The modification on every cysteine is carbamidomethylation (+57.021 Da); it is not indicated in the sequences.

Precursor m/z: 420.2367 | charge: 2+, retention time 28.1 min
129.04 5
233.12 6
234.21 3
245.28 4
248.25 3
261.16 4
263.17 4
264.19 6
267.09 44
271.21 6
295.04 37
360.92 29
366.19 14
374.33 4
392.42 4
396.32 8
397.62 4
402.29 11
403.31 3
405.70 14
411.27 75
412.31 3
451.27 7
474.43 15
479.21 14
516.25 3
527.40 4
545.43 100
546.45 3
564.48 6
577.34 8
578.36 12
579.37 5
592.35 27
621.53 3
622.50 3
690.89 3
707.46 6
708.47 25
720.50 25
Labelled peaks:
mz,ion
248.25,y2
474.43,y4
545.43,y5
708.47,y6
295.04,b2
366.19,b3
479.21,b4
592.35,b5
720.50,b6
360.92,b6(2+)
527.40,y5-H2O
267.09,a2
451.27,a4
411.27,precursor-H2O(2+)
546.45,y5 isotope
Possible sequences:
#1 MYAIIKT | 99%
Molecular formula: C39H66N8O10S | Theoretical neutral mass: 838.4623 Da | Share of listed intensity explained: 75% | Bond coverage: 6 of 6 | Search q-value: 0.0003 | Species: Bacillus subtilis | Termini: one end was not made by the enzyme

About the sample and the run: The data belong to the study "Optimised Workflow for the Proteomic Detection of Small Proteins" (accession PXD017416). The material is from Bacillus subtilis subsp. subtilis str. 168. Sample details: strain: 168 trp+; material: cells (intracellular proteins); extract: Arg-C digest; method: LTQ Orbitrap Elite, CID. Fragmentation used: CID. Fragment masses are of low resolution, good to about 0.5 m/z.